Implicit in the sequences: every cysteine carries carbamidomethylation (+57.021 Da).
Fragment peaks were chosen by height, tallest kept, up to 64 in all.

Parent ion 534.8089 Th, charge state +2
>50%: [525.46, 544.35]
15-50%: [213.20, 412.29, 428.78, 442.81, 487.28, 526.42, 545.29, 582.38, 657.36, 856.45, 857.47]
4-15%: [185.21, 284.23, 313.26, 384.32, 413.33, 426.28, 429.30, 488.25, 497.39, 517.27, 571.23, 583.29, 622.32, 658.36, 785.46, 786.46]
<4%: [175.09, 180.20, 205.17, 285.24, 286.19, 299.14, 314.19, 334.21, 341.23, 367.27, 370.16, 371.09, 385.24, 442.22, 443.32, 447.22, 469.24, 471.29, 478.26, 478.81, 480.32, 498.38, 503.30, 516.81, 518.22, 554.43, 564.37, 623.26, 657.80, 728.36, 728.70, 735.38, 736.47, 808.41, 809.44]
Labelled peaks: 487.28 is y4; 544.35 is y5; 657.36 is y6; 728.36 is y7; 785.46 is y8; 856.45 is y9; 428.78 is y9++; 478.26 is y10++; 213.20 is b2; 284.23 is b3; 341.23 is b4; 412.29 is b5; 525.46 is b6; 582.38 is b7; 185.21 is a2; 313.26 is a4; 497.39 is a6; 554.43 is a7; 384.32 is a5 or y8-H2O++; 413.33 is b5 isotope; 488.25 is y4 isotope; 526.42 is b6 isotope; 545.29 is y5 isotope; 583.29 is b7 isotope; 786.46 is y8 isotope; 857.47 is y9 isotope
Rank 1: LVAGAIGPTNR
Probability: 0.99
Formula: C46H81N15O14; Calculated mass: 1067.6087 Da; Error: -5.1 ppm; Matched intensity: 82%; Cleavages seen: 7 of 10; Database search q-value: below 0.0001; Organism: Prymnesium parvum; Order not shown by the fragments: P8-R11

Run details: This one is from Prymnesium parvum. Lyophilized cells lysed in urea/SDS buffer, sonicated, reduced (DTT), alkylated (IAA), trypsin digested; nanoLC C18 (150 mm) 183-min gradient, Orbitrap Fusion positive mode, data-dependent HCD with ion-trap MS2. Recorded for this sample: strain: 12B1; material: lyophilized cell pellet; extract: tryptic peptides (urea/SDS lysate). Proteolysis: trypsin. How were the spectra acquired? On Orbitrap Fusion, using CID. The fragment scans are low resolution (about ±0.5 m/z).